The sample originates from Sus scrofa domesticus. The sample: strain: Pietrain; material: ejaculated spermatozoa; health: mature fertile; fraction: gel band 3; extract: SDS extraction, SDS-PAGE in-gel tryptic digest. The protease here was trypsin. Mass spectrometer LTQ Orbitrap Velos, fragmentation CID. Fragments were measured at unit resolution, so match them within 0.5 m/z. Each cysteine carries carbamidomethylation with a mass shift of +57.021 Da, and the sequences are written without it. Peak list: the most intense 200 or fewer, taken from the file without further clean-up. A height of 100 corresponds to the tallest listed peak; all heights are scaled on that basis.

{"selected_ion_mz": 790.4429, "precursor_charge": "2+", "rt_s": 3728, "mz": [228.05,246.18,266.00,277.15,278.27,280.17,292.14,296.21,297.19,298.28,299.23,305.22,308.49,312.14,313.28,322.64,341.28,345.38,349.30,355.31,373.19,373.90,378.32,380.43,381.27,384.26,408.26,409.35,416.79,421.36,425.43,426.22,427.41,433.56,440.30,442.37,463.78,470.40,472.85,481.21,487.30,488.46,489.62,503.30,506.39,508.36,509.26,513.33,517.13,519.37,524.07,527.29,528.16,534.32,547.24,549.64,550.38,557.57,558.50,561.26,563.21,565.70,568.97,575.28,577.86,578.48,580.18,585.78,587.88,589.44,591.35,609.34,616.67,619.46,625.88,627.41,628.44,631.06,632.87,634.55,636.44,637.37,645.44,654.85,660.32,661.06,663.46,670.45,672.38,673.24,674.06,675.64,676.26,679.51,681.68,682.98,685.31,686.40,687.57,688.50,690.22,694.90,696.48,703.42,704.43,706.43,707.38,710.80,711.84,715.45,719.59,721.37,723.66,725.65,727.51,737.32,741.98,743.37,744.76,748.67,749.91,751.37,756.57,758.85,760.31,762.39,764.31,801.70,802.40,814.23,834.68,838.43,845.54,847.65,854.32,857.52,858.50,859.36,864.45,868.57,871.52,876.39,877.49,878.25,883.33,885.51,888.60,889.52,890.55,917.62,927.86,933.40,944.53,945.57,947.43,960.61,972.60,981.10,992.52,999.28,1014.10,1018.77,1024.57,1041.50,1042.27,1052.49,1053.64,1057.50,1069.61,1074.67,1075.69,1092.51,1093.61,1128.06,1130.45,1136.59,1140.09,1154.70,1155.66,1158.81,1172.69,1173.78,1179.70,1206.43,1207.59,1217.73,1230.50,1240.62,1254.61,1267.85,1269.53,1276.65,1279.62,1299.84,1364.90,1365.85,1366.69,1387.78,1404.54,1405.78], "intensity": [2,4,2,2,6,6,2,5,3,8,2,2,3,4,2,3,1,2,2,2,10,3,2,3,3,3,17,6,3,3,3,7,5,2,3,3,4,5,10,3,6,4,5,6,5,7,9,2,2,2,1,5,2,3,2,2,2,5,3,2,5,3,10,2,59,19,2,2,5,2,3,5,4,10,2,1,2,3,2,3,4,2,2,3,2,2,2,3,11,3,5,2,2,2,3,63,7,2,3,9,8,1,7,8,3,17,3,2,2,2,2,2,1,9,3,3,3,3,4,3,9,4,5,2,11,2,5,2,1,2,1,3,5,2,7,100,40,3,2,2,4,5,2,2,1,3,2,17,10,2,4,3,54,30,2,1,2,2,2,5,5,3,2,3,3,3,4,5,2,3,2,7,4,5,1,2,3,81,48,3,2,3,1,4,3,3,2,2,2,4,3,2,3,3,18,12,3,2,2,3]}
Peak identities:
| m/z | ion |
|---|---|
| 246.18 | y2 |
| 503.30 | y5 |
| 703.42 | y7 |
| 760.31 | y8 |
| 857.52 | y9 |
| 944.53 | y10 |
| 472.85 | y10^2 |
| 1154.70 | y12 |
| 577.86 | y12^2 |
| 1267.85 | y13 |
| 1364.90 | y14 |
| 682.98 | y14^2 |
| 426.22 | b4 |
| 636.44 | b6 |
| 1405.78 | b15 |
| 568.97 | y12-H2O^2 |
| 296.21 | b3-NH3 |
| 408.26 | b4-H2O |
| 619.46 | b6-NH3 |
| 706.43 | b7-NH3 |
| 1217.73 | b13-H2O |
| 704.43 | y7+i |
| 707.38 | b7-NH3+i |
| 858.50 | y9+i |
| 945.57 | y10+i |
| 1155.66 | y12+i |
| 1365.85 | y14+i |
ID: QSPLPLSPGSLSAVAR
Confidence in the match: 99%
Alternative assignments: -
Molecular formula: C69H118N20O22
Calculated monoisotopic mass: 1578.8730 Da
Precursor error: -1.1 ppm
Intensity explained: 52%
Bonds covered: 10 of 15
Measured neutral mass: 1578.871 Da
Order not fixed by the main ion series: Q1-S2, P5-L6, S10-L11, S12-V14